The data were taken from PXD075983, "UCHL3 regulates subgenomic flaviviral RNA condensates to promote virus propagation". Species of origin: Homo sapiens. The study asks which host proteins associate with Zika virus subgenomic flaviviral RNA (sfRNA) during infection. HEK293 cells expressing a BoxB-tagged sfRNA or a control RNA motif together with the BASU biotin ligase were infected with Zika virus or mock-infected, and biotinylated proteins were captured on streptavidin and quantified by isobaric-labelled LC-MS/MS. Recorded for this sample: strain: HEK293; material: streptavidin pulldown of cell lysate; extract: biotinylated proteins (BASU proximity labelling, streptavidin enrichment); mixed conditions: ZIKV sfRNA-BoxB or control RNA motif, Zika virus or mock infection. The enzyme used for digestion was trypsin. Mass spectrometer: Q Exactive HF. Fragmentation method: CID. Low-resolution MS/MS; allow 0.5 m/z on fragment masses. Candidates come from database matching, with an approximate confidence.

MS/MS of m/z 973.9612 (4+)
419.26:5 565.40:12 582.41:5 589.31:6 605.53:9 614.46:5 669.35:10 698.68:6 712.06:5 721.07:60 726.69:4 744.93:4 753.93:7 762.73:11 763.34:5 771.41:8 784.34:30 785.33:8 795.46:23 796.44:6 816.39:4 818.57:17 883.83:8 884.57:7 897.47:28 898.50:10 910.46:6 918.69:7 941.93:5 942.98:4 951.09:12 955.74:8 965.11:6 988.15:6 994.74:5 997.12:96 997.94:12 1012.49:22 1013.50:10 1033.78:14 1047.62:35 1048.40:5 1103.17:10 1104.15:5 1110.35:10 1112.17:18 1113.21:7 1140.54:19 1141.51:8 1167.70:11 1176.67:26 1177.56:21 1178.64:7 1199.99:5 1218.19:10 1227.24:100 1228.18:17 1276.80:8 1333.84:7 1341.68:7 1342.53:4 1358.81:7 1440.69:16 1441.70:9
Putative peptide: [+304.2071]-NYSDLDQSNVTEETPEGEEHHPVADTENK[+304.2071] (secure, 99%)
Modified residues: a TMTpro tag on the N-terminus and a TMTpro tag on K29 | Monoisotopic mass: 3891.8168 Da | Matched intensity: 78% | Residues the ladder does not order: P15-H21, P22-A24, T26-E27, N28-K29
Fragment assignments: 1227.24: y19²⁺, 997.12: y15²⁺, 721.07: b10²⁺, 1047.62: y16²⁺, 784.34: b4, 897.47: b5, 1176.67: y18²⁺, 795.46: y4, 1012.49: b6, 1140.54: b7, 1112.17: y17²⁺, 818.57: y19³⁺, 1440.69: b10, 1033.78: b25³⁺, 951.09: b14²⁺, 565.40: y2, 1167.70: y18-H2O²⁺, 1110.35: b27³⁺, 1218.19: y19-H2O²⁺, 1103.17: y17-H2O²⁺, 1013.50: b6 isotope, 898.50: b5 isotope, 669.35: b3, 1441.70: b10 isotope, 1141.51: b7 isotope, 1276.80: y20²⁺, 785.33: b4 isotope, 1341.68: b9, 1358.81: b21²⁺, 1333.84: y21²⁺, 796.44: y4 isotope, 589.31: y8²⁺, 910.46: y5, 419.26: b1, 941.93: b14-H2O²⁺, 582.41: b2, 1342.53: b9 isotope